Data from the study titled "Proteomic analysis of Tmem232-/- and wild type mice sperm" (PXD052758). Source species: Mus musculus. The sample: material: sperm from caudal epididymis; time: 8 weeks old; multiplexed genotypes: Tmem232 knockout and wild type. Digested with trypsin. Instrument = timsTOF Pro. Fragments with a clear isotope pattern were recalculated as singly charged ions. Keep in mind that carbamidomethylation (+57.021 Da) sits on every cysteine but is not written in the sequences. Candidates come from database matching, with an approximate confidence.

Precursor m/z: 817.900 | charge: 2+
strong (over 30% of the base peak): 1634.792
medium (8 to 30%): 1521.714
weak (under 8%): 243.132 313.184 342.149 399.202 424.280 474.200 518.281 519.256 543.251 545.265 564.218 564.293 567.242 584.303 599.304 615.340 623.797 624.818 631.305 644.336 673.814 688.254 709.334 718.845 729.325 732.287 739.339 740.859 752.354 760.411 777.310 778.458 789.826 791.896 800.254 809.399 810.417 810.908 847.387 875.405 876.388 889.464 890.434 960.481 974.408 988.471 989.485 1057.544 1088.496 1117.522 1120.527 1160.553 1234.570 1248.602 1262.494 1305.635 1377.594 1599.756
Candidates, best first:
* LSEGKCAELEEELK, 99%
Modified residues: only the fixed ones; Formula: C68H115N17O27S; Calculated monoisotopic mass: 1633.7869 Da; Explained intensity: 73%; Protein match: Tropomyosin alpha-1 chain (Tpm1, P58771); Residues: 185-198; Species: Mus musculus
Peak assignments: 474.200 = internal CAEL | 518.281 = y4+ | 623.797 = b11++ | 624.818 = y10++ | 709.334 = y12-NH3++ | 729.325 = b7-NH3+ | 752.354 = y13-H2O++ | 760.411 = y6+ | 809.399 = precursor-NH3++ | 875.405 = b8+ | 889.464 = y7+ | 960.481 = y8+ | 988.471 = b9+ | 1117.522 = b10+ | 1120.527 = y9+ | 1248.602 = y10+ | 1305.635 = y11+ | 1521.714 = y13+ | 1634.792 = precursor+